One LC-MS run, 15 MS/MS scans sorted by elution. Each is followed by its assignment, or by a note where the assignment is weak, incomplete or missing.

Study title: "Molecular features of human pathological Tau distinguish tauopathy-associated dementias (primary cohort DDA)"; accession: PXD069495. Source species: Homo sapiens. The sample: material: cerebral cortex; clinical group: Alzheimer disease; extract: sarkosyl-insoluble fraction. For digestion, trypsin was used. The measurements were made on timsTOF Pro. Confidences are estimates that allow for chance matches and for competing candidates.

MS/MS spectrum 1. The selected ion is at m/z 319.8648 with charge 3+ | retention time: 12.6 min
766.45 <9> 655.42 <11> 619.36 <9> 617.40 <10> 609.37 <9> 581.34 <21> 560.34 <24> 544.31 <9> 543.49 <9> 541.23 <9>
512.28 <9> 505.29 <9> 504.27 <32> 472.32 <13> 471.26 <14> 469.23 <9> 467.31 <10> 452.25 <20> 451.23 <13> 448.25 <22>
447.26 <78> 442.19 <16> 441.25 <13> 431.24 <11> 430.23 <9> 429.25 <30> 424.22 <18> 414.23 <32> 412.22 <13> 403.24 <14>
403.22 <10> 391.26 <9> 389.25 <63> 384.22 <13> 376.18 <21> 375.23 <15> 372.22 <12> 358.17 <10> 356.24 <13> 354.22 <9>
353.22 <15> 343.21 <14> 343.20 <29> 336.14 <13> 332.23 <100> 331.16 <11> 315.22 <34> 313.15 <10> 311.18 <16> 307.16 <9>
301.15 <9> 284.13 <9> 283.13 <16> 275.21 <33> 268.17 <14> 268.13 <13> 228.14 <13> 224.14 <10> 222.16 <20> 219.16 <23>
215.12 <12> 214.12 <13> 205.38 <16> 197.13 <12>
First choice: no confident match

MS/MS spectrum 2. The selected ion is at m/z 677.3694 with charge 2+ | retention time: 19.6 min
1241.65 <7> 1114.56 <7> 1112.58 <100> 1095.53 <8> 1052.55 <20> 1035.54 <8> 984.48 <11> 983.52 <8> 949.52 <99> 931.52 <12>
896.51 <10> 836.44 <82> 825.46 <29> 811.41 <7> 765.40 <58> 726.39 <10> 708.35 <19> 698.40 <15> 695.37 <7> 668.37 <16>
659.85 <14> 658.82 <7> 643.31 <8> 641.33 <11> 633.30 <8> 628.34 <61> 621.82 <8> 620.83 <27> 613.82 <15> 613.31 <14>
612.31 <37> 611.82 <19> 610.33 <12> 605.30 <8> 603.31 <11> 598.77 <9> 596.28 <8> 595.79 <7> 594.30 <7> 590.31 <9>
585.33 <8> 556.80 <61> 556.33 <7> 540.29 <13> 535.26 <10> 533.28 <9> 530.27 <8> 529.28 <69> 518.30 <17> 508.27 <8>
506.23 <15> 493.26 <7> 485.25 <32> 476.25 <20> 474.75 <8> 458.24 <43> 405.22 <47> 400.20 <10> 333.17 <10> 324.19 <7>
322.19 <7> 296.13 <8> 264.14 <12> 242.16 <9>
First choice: unknown

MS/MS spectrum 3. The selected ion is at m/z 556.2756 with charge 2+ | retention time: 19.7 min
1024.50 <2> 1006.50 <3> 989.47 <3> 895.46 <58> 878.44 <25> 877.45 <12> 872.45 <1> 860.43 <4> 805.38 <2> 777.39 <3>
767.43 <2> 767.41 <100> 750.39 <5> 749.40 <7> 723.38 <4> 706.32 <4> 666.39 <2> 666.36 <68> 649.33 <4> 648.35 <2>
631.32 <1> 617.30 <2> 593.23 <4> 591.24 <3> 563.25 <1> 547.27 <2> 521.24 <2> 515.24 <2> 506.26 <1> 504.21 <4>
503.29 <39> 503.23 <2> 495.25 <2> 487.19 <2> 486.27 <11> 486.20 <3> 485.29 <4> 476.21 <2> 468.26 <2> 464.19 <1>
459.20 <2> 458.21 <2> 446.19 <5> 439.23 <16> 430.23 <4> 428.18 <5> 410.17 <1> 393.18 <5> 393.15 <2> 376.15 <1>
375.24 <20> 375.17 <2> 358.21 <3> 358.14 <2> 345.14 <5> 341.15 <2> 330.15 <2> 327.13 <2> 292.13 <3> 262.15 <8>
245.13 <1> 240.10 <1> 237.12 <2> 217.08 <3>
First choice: unidentified

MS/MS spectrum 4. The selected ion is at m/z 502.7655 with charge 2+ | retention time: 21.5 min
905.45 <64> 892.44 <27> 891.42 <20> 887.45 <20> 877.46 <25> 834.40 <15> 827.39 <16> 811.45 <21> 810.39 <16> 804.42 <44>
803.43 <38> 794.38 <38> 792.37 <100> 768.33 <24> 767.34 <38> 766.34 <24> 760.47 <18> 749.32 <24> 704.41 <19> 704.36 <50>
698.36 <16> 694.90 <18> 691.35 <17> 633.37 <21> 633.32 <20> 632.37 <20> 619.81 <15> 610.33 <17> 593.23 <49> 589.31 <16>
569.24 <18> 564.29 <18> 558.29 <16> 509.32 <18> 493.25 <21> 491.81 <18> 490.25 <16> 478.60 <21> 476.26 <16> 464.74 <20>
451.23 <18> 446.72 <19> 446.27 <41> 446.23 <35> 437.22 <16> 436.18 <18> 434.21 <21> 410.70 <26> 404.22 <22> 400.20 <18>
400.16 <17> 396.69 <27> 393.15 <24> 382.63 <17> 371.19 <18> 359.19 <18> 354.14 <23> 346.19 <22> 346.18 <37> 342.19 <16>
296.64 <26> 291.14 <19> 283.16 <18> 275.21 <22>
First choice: no reliable match

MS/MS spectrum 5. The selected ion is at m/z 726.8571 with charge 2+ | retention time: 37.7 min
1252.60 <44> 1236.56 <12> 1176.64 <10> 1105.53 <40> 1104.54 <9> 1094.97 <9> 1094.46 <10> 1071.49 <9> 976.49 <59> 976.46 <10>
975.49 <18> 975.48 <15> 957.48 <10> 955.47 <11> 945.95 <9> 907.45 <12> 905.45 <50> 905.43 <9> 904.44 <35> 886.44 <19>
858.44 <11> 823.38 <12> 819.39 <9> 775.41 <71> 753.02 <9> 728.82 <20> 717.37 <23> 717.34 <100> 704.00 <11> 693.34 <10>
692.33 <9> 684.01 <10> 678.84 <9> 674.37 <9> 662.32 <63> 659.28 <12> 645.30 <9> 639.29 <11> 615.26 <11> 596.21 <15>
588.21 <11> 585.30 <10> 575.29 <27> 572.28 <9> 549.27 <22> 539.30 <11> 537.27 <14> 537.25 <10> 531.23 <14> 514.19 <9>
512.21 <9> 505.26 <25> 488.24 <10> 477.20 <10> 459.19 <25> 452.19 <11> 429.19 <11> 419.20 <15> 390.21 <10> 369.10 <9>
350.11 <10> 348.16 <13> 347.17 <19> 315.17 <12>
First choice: no confident match

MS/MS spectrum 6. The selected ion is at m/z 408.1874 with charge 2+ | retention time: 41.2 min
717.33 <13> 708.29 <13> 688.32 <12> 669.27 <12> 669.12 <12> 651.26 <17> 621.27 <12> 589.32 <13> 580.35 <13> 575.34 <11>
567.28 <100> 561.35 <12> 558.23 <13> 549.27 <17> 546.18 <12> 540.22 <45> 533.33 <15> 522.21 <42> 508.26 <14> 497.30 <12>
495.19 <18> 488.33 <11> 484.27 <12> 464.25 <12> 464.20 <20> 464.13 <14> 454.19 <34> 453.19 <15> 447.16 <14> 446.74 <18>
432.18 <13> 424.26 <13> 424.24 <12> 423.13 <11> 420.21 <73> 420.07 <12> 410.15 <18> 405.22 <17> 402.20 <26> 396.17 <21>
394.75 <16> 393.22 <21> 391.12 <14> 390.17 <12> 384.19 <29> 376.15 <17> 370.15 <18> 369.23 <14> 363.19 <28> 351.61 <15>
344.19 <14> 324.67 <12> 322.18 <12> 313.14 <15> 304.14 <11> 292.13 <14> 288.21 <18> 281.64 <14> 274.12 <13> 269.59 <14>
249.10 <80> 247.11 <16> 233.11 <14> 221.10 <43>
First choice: unidentified

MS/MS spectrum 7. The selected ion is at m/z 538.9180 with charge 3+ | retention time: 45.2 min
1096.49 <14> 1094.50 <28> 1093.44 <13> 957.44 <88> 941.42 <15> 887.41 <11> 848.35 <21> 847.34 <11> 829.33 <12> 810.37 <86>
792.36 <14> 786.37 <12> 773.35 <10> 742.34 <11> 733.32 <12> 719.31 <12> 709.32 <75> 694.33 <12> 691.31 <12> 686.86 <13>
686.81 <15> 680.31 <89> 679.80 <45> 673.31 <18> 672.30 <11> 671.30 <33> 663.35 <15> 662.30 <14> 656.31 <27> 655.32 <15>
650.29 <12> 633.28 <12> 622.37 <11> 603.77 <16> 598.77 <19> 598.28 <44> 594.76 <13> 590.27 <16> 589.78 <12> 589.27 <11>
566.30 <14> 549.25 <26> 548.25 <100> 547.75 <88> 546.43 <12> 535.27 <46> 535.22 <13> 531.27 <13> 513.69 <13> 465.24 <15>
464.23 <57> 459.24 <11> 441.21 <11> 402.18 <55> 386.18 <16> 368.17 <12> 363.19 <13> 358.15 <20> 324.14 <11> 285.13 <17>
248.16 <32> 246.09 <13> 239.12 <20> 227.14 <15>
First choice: no peptide assigned

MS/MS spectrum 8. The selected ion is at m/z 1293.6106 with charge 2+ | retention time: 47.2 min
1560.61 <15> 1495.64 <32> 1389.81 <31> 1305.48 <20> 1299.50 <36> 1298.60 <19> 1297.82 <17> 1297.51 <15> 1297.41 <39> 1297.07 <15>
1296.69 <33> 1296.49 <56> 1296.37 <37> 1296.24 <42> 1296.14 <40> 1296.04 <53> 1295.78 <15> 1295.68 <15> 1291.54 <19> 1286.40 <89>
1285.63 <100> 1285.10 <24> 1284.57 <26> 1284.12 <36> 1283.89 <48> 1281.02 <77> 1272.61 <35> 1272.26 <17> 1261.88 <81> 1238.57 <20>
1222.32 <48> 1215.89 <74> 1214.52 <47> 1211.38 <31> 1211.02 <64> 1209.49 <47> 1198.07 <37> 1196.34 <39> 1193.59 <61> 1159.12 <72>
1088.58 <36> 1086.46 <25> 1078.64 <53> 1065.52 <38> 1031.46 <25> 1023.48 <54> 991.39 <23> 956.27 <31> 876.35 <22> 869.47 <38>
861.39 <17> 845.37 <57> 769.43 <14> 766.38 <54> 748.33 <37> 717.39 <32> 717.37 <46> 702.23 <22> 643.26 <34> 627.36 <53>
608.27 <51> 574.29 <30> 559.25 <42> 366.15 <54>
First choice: unidentified

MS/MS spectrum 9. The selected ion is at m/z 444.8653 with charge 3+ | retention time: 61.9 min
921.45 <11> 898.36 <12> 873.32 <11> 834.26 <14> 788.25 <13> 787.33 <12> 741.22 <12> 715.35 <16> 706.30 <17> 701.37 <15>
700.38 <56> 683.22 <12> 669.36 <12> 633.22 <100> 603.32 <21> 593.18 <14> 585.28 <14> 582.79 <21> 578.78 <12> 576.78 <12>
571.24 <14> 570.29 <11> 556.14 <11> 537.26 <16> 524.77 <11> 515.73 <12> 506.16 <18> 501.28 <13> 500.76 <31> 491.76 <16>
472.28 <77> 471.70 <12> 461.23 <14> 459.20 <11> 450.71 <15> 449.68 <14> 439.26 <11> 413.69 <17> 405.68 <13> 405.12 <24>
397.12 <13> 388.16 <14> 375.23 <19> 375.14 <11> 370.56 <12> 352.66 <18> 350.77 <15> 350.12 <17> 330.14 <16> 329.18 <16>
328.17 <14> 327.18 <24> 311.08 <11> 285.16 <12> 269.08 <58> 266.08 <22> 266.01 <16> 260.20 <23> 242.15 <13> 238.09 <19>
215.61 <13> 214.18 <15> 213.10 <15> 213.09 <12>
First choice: no reliable match

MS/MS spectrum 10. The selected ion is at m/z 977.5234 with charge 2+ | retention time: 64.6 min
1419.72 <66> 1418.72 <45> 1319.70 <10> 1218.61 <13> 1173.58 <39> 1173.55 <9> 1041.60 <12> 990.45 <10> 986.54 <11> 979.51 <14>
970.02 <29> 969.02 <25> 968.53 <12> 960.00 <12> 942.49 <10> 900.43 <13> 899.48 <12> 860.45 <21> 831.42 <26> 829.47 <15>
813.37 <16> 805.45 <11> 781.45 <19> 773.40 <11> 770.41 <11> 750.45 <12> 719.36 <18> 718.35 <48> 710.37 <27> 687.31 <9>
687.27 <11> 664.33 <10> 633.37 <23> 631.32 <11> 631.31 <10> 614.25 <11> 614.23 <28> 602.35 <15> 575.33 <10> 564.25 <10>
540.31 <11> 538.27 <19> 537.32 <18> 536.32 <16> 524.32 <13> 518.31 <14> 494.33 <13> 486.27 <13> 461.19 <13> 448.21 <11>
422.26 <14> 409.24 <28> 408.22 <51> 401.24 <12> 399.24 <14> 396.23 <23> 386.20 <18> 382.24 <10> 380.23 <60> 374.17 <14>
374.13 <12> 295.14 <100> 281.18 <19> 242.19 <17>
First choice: unidentified

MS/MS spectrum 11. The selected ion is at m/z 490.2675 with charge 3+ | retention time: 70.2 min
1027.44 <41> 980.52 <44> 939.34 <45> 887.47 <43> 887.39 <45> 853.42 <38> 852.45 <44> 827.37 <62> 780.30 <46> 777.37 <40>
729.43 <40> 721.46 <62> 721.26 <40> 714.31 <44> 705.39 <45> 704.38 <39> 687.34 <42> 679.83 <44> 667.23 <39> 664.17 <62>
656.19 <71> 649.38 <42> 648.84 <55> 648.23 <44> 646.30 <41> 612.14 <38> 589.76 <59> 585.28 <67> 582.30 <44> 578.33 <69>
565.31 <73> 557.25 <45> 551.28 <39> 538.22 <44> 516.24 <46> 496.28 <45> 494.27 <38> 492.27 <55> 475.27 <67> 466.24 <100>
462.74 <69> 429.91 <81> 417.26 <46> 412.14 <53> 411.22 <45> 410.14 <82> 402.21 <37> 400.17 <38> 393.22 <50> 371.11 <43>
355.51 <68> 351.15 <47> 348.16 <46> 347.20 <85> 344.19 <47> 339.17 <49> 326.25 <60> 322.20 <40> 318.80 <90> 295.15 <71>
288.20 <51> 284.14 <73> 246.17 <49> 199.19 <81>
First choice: unidentified

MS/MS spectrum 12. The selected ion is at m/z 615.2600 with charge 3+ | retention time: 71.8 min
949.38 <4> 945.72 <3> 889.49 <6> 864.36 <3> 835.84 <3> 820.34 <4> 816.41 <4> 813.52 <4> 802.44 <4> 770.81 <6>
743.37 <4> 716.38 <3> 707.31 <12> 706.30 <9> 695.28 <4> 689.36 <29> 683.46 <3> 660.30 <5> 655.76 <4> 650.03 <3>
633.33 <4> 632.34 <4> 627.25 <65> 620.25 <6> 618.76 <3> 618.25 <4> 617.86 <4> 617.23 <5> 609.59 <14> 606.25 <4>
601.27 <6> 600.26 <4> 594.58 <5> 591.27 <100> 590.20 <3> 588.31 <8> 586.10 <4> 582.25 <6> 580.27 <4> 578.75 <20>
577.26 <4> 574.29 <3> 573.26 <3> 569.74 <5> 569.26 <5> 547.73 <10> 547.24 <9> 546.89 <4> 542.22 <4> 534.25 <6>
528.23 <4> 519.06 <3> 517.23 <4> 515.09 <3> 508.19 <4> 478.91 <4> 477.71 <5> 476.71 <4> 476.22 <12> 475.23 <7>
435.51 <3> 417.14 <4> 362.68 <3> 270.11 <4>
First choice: no reliable match

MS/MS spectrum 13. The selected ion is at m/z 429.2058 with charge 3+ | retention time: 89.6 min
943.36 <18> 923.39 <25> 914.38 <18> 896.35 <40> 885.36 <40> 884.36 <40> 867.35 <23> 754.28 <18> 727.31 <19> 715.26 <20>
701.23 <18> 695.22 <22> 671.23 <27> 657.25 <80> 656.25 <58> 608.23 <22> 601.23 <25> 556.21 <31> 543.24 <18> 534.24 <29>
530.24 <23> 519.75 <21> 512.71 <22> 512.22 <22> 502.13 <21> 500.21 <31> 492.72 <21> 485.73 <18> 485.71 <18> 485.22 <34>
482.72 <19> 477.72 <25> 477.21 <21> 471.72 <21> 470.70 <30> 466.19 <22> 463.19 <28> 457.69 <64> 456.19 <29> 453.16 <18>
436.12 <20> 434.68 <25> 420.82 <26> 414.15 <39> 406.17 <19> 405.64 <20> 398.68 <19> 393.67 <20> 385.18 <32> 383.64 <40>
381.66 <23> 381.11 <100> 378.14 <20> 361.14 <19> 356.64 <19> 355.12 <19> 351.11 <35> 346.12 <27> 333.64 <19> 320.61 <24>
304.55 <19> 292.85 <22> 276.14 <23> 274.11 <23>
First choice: no confident match

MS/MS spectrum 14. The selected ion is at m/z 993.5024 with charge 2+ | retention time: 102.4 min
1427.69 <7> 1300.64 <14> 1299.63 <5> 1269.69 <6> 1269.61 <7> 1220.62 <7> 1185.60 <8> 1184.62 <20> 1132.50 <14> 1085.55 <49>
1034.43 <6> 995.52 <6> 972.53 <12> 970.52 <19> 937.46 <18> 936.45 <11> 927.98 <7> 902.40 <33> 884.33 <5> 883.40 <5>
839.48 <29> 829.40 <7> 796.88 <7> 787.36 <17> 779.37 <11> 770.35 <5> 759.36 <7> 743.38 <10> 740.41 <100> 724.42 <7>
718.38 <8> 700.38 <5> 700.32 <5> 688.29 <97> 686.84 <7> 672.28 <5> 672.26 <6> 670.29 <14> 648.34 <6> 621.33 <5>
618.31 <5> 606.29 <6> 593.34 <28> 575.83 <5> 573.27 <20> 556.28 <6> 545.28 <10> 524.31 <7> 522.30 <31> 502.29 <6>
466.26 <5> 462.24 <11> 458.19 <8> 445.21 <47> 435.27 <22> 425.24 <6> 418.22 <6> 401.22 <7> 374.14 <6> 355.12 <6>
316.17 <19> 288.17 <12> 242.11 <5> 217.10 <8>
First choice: none found

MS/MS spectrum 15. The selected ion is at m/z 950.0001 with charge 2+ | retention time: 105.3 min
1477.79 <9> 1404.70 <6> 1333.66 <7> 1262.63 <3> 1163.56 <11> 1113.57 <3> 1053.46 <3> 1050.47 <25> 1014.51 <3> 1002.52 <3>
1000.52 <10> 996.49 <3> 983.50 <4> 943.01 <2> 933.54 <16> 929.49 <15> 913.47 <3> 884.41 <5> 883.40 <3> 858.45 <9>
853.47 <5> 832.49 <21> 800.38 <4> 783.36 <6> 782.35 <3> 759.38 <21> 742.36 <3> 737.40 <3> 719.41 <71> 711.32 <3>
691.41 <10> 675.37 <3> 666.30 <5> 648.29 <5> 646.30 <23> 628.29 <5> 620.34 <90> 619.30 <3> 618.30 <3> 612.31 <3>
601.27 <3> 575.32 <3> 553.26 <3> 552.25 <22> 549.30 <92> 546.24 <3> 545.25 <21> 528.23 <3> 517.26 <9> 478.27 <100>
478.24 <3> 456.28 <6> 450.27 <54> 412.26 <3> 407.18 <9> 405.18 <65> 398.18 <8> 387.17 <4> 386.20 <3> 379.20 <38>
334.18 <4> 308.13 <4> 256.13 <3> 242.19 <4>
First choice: unknown